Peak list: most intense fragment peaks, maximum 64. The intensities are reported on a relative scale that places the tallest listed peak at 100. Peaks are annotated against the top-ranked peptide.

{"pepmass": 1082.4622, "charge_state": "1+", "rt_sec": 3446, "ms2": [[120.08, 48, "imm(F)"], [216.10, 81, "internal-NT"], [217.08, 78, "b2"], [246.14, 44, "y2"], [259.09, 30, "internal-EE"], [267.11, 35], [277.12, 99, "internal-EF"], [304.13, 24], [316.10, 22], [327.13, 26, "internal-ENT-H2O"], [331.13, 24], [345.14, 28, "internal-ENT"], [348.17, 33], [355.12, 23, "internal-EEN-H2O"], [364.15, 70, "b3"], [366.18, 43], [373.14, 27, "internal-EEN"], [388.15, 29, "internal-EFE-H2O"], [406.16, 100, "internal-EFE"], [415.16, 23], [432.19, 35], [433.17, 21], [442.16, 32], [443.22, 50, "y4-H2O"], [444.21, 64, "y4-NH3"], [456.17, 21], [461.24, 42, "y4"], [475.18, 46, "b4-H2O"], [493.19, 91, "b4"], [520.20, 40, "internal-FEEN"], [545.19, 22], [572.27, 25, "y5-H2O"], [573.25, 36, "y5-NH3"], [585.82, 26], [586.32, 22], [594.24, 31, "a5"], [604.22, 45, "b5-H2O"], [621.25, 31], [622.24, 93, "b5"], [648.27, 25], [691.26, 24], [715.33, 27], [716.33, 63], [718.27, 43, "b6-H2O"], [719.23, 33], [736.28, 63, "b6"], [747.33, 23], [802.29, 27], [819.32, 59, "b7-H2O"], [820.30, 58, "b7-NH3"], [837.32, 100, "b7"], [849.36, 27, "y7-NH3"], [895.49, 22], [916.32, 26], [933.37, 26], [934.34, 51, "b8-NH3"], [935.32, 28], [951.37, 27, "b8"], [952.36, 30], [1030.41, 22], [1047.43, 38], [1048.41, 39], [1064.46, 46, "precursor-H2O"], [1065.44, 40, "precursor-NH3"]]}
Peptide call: SEFEENTNL, probability 99%
PTMs: none; Molecular formula: C45H67N11O20; Precursor mass error: -1.3 ppm; Explained intensity: 67%; Cleavages seen: 7 of 8; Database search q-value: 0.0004; Protein: Swi5-dependent recombination DNA repair protein 1 homolog (SFR1, Q86XK3); Observed mass: 1081.455 Da

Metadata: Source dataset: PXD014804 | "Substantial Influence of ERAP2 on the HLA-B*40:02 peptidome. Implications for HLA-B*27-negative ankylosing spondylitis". The origin of the sample is Homo sapiens. Sample details: strain: HMy2.C1R transfected with HLA-B*40:02; material: B lymphoblastoid cells; extract: HLA class I-bound peptides (W6/32 immunoaffinity, acid elution). Enzyme: none (no digestion step). Spectra were recorded on Q Exactive using HCD fragmentation.